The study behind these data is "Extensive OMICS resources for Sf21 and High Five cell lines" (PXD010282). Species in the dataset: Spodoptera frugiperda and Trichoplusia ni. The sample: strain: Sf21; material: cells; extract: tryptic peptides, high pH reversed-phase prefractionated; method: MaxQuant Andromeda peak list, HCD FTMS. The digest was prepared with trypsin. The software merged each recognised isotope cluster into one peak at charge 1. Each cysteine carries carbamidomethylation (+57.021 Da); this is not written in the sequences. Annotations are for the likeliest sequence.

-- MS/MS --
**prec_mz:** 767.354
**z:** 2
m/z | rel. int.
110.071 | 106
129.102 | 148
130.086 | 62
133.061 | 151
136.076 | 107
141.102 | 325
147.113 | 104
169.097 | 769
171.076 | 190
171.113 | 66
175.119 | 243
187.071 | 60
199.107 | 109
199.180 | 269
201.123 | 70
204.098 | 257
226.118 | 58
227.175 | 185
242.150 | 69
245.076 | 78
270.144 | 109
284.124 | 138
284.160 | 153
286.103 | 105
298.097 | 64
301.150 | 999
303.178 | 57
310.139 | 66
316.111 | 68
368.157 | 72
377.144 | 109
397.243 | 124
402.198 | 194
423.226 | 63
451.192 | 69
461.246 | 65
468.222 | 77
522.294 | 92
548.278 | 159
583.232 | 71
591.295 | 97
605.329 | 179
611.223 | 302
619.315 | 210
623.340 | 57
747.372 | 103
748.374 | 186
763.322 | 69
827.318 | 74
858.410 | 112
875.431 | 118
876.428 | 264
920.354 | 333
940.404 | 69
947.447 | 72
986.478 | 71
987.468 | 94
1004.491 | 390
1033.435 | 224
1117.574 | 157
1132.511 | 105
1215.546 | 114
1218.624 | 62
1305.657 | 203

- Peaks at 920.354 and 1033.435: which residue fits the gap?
  Between the peaks lies a gap of 113.081, matching leucine or isoleucine (L/I), for which the residue mass is 113.084.

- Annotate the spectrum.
  133.061: y1
204.098: y2
301.150: y3
402.198: y4
199.107: b2
451.192: b4
611.223: b5
920.354: b8
1033.435: b9
1132.511: b10
187.071: y2-NH3
284.124: y3-NH3
1215.546: b11-H2O
171.113: a2
583.232: a5
270.144: int. TPA
310.139: int. PPD
423.226: int. PPDI
522.294: int. PPDIV
623.340: int. PPDIVT
110.071: Imm-H

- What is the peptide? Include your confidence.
  TPDHCPPDIVTPAN
Posterior probability: 0.99

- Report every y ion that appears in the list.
  y1, y2, y3 and y4.

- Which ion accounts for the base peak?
  The peak at m/z 301.150 is y3: the last 3 residues (PAN), charge 1+.

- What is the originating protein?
  phosphatidylinositol-3,5-bisphosphate 3-phosphatase (LOC118271361, A0A9R0DRZ1, Spodoptera frugiperda), residues 734 to 747.